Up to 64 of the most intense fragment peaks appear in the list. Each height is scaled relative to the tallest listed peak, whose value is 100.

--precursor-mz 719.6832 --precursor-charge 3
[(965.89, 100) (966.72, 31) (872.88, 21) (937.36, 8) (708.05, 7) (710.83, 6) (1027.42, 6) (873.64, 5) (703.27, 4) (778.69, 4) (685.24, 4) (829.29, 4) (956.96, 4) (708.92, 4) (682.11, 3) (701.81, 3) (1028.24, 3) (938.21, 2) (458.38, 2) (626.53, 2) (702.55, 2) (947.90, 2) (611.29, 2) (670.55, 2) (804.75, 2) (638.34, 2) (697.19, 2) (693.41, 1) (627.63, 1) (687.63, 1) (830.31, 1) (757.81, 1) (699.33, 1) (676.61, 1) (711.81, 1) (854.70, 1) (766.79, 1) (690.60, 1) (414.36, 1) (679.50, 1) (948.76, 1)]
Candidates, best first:
1) NLGESTTDDELKEVFGAFGK (90%)
Modified residues: none | Formula: C94H145N23O35 | Calculated monoisotopic mass: 2156.0273 Da | Precursor mass error: +0.2 ppm | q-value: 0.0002 | Protein match: Polyadenylate-binding protein (SELMODRAFT_10868, D8QQ78) | Location: 186-205 | Taxon: Selaginella moellendorffii | Order not shown by the fragments: N1-L2, S5-T6, D8-K20
Matched peaks: 685.24 is b7-H2O, 703.27 is b7, 778.69 is y14++, 872.88 is y16++, 937.36 is y17++, 965.89 is y18++

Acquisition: The sample analysed here came from Selaginella moellendorffii. Conditions of this sample: run type: fraction series; material: green tissue; extract: native protein extract, size exclusion chromatography; fraction: SEC fraction 12. Proteins were subjected to digestion with trypsin. The data come from Orbitrap Fusion Lumos. MS2 resolution: low (0.5 m/z tolerance).